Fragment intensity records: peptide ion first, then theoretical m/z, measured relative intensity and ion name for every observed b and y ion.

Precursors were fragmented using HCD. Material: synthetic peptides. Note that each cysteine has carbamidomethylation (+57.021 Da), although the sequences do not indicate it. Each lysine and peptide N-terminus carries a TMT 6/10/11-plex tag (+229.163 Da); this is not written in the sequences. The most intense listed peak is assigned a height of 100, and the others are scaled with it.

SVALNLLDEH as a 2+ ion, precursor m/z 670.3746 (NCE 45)
156.077	100	y1+
285.119	7	y2+
317.202	30	b1+
400.146	6	y3+
416.271	37	b2+
487.308	75	b3+
513.230	1	y4+
600.392	38	b4+
714.435	51	b5+
827.519	7	b6+
1055.630	2	b8+

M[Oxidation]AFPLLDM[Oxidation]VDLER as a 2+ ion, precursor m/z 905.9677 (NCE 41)
175.119	64	y1+
304.162	9	y2+
377.206	21	b1+
417.246	100	y3+
448.243	19	b2+
532.273	8	y4+
595.311	22	b3+
631.341	11	y5+
692.364	1	b4+
778.376	5	y6+
805.448	9	b5+
918.532	1	b6+
1033.559	3	b7+
1216.624	1	y10+
1507.774	3	b11+

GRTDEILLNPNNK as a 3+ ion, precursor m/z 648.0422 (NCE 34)
330.187	39	b4++
351.211	61	y4++
376.276	20	y1+
394.709	41	b5++
408.232	7	y5++
451.251	29	b6++
490.319	32	y2+
507.793	88	b7++
564.335	63	b8++
604.362	29	y3+
621.356	100	b9++
659.367	10	b4+
669.883	5	b10++
701.414	98	y4+
726.904	5	b11++
788.410	7	b5+
815.457	24	y5+
901.494	10	b6+
928.541	5	y6+
1014.578	15	b7+
1127.662	7	b8+
1241.705	15	b9+

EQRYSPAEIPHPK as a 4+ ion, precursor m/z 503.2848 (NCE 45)
237.168	8	y2++
305.697	2	y3++
322.190	7	b3++
359.213	8	b1+
376.276	48	y1+
403.722	3	b4++
447.238	17	b5++
473.328	100	y2+
487.271	5	b2+
495.764	4	b6++
531.282	37	b7++
595.804	100	b8++
610.387	2	y3+
643.372	2	b3+
652.346	5	b9++
707.440	3	y4+
806.436	2	b4+
893.468	2	b5+
1061.558	4	b7+
1190.600	16	b8+